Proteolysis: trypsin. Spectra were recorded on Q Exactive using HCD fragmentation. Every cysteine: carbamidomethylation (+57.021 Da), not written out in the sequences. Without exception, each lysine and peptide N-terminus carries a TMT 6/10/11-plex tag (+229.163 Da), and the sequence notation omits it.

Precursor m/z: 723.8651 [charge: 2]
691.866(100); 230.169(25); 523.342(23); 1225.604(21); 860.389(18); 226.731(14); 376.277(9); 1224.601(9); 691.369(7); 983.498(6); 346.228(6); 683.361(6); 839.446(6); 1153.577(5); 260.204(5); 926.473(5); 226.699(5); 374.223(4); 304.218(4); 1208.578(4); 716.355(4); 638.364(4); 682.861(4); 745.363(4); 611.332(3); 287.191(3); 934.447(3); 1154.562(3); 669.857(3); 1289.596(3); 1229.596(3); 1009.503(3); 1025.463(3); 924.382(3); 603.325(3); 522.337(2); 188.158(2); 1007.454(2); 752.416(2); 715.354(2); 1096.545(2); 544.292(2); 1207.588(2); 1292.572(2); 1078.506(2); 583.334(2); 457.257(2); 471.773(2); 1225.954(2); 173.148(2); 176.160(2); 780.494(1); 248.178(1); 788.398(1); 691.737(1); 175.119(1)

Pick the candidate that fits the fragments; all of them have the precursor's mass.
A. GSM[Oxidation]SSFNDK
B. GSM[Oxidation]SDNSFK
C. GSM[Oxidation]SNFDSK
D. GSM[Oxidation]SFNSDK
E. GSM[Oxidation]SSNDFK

Best fit: E
Matching b and y ions: 6 for A, 7 for B, 5 for C, 5 for D and 9 for E.

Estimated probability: 99%
Fragment assignments:
whole tag: 230.17
b1: 287.19
a2: 346.23
b2: 374.22
y1: 376.28
b3-CH4SO: 457.26
y2: 523.34
b4-CH4SO: 544.29
y3: 638.36
p-CH4SO++: 691.87
p-NH3++: 715.35
b6-CH4SO: 745.36
y4: 752.42
y5: 839.45
b7-CH4SO: 860.39
b7: 924.38
y6: 926.47
b8-CH4SO: 1007.45
y7-CH4SO: 1009.50
y8-CH4SO: 1096.55